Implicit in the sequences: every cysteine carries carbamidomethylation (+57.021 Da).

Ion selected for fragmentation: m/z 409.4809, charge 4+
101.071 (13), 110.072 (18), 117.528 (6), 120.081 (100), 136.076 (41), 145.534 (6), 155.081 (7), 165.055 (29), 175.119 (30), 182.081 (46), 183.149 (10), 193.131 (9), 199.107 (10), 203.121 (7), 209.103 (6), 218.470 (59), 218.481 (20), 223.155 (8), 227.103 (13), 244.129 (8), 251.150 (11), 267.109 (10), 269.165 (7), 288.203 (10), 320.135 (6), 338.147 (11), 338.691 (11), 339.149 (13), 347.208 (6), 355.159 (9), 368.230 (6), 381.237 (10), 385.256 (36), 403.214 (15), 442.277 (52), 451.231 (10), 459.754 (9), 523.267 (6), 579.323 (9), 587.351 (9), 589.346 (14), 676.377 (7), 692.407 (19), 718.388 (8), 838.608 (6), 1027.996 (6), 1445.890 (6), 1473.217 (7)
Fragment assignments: 101.071 = Q immonium; 110.072 = H immonium; 120.081 = F immonium; 155.081 = internal GP; 175.119 = y1; 193.131 = y3²⁺; 199.107 = internal PE-CO; 223.155 = a2; 227.103 = internal PE; 251.150 = b2; 288.203 = y2; 355.159 = internal PEQ; 368.230 = y3-NH3; 385.256 = y3; 442.277 = y4; 459.754 = b8²⁺; 579.323 = b5; 589.346 = y5; 692.407 = b6
Shortlist:
1. LHKAEIPEQFGPIR (confidence 0.99)
Modified residues: none; Formula: C75H119N21O20; Intensity explained: 49%; Backbone bonds with an ion: 9 of 13; Source protein: Echinoderm microtubule-associated protein-like 1 (Eml1, Q05BC3); Taxon: Mus musculus; Order not shown by the fragments: L1-H2, K3-E5, P7-E8

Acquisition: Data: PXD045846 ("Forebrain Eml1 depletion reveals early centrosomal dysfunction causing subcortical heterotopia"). The sample originates from Mus musculus. Sample conditions: strain: Neuro2A; material: cells; genotype: BioID-EML1 T243A mutant; treatment: biotin; dose: 0.05 mM; extract: streptavidin pull-down of biotinylated proteins. The sample was digested using trypsin. Setup: Q Exactive, HCD.